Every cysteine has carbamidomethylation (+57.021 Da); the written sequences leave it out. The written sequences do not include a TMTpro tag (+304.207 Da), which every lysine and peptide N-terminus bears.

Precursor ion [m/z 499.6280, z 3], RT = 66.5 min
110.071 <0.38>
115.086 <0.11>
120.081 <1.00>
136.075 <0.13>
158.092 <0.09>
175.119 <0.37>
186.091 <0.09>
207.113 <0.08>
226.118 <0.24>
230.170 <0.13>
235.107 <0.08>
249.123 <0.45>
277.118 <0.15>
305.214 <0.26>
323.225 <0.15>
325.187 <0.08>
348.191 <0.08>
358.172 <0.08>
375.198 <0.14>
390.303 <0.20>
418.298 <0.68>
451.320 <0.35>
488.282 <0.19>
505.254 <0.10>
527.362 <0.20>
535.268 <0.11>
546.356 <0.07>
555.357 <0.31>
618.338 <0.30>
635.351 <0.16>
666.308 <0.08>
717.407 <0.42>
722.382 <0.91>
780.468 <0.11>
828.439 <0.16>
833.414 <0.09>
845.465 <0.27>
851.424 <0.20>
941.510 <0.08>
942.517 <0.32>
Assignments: 418.298 = b1, 717.407 = y6, 110.071 = imm(H), 175.119 = y1, 942.517 = y8, 555.357 = b2, 618.338 = y5, 845.465 = y7, 305.214 = cleaved tag, 226.118 = internal-PQ, 390.303 = a1, 527.362 = a2, 828.439 = y7-NH3, 780.468 = b4, 505.254 = y4, 158.092 = y1-NH3, 325.187 = internal-PQV
Likeliest peptide: LHPQVLQAMR [confident]
Formula: C60[13C]7H114N18[15N]2O16S | Theoretical neutral mass: 1495.8618 Da | Matched intensity: 48% | Bonds covered: 7 of 9 | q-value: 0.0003 | Source protein: NADH dehydrogenase [ubiquinone] 1 alpha subcomplex assembly factor 3 (Ndufaf3, Q9JKL4) | Protein positions: 127-136 | Measured neutral mass: 1495.862 Da | Residues whose order the peaks leave open: Q7-M9

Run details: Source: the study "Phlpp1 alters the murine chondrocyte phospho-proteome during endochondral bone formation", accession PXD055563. Origin (species): Mus musculus. Sample conditions: material: chondrocytes; extract: total protein (unenriched); fraction: 02. Proteolysis was carried out with trypsin. Source instrument: Orbitrap Fusion Lumos.